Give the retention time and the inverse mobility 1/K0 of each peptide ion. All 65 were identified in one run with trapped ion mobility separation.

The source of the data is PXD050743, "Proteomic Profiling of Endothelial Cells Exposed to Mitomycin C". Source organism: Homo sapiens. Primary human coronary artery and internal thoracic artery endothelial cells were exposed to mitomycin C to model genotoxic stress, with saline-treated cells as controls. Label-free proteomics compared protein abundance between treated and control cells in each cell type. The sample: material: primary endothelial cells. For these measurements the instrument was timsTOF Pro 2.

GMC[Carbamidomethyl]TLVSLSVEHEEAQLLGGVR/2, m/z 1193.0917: 55.4 min, 1/K0 1.424
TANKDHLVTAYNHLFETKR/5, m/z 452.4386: 20.6 min, 1/K0 0.780
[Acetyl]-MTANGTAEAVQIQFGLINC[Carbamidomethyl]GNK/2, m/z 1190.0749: 56.7 min, 1/K0 1.386
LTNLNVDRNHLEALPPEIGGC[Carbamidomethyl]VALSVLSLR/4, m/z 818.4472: 59.1 min, 1/K0 1.072
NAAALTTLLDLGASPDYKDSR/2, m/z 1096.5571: 51.7 min, 1/K0 1.331
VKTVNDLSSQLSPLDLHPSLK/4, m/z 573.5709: 41.5 min, 1/K0 0.844
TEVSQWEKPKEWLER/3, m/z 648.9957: 27.8 min, 1/K0 0.914
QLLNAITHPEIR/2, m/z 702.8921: 30.3 min, 1/K0 1.030
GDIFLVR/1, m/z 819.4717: 22.1 min, 1/K0 1.061
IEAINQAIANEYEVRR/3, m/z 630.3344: 28.8 min, 1/K0 0.880
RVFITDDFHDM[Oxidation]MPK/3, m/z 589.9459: 27.3 min, 1/K0 0.860
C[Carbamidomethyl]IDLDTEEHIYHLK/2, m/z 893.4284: 28.4 min, 1/K0 1.163
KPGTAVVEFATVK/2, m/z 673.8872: 22.2 min, 1/K0 0.986
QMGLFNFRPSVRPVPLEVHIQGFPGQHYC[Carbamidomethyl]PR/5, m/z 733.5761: 51.5 min, 1/K0 1.051
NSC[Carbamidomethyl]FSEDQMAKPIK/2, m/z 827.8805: 16.6 min, 1/K0 1.104
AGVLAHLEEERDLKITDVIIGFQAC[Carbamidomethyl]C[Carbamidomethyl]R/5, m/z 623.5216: 53.1 min, 1/K0 0.904
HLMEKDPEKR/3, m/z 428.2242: 6.0 min, 1/K0 0.731
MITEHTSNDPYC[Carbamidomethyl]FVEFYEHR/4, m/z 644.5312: 39.5 min, 1/K0 0.901
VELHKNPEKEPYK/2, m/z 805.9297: 7.2 min, 1/K0 1.131
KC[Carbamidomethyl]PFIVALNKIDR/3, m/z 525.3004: 31.1 min, 1/K0 0.841
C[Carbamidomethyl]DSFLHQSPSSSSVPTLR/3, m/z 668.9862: 27.6 min, 1/K0 0.859
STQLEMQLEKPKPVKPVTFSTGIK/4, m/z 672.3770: 31.3 min, 1/K0 0.979
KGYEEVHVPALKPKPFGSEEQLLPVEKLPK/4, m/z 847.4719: 39.0 min, 1/K0 1.128
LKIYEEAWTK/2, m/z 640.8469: 24.3 min, 1/K0 0.956
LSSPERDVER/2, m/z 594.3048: 8.4 min, 1/K0 0.927
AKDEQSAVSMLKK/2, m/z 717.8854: 11.2 min, 1/K0 1.015
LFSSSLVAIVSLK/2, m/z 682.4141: 57.3 min, 1/K0 1.056
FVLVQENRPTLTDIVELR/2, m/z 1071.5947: 51.5 min, 1/K0 1.271
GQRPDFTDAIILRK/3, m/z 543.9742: 28.6 min, 1/K0 0.833
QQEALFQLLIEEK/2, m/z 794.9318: 56.4 min, 1/K0 1.069
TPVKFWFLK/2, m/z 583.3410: 45.3 min, 1/K0 0.913
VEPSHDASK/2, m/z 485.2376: 5.9 min, 1/K0 0.839
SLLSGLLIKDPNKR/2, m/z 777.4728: 35.7 min, 1/K0 1.124
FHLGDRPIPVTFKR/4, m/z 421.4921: 27.3 min, 1/K0 0.768
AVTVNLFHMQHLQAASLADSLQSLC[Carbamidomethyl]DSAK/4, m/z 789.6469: 54.8 min, 1/K0 1.072
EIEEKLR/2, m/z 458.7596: 8.3 min, 1/K0 0.802
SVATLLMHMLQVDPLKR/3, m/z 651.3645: 60.9 min, 1/K0 0.934
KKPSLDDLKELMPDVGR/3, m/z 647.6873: 39.5 min, 1/K0 0.913
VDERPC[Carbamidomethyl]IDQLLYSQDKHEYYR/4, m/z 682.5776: 30.5 min, 1/K0 0.930
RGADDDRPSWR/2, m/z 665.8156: 8.2 min, 1/K0 0.934
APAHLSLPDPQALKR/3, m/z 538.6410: 26.6 min, 1/K0 0.849
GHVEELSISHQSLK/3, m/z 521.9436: 14.7 min, 1/K0 0.834
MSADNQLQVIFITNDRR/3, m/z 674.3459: 41.2 min, 1/K0 0.938
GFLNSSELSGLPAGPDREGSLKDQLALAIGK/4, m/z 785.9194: 52.3 min, 1/K0 1.012
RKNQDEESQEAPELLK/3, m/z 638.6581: 13.2 min, 1/K0 0.910
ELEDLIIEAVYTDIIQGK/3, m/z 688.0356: 63.9 min, 1/K0 0.956
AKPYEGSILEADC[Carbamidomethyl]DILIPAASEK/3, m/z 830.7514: 46.2 min, 1/K0 0.968
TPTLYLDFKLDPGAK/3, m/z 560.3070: 47.0 min, 1/K0 0.902
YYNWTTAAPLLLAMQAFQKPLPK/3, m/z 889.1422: 62.8 min, 1/K0 1.177
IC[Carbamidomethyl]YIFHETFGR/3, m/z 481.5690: 32.6 min, 1/K0 0.851
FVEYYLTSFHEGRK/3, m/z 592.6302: 29.3 min, 1/K0 0.839
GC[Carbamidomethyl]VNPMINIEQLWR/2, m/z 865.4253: 58.6 min, 1/K0 1.093
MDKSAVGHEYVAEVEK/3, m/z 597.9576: 14.6 min, 1/K0 0.959
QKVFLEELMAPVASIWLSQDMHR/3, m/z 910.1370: 62.1 min, 1/K0 1.168
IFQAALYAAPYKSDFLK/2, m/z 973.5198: 46.2 min, 1/K0 1.282
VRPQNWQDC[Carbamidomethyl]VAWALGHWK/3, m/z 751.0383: 50.7 min, 1/K0 0.985
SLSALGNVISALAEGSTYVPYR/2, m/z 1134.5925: 62.1 min, 1/K0 1.274
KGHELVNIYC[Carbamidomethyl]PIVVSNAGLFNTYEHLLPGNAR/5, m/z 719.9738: 57.0 min, 1/K0 0.988
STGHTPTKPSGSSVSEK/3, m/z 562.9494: 6.2 min, 1/K0 0.834
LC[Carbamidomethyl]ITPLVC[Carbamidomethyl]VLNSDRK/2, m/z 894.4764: 49.3 min, 1/K0 1.200
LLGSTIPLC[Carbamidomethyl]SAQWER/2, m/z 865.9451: 45.3 min, 1/K0 1.098
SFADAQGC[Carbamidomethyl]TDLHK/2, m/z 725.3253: 11.7 min, 1/K0 1.017
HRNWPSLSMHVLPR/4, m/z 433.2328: 28.2 min, 1/K0 0.787
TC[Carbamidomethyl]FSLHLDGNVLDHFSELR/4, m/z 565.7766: 52.4 min, 1/K0 0.895
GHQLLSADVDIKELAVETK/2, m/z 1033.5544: 38.3 min, 1/K0 1.312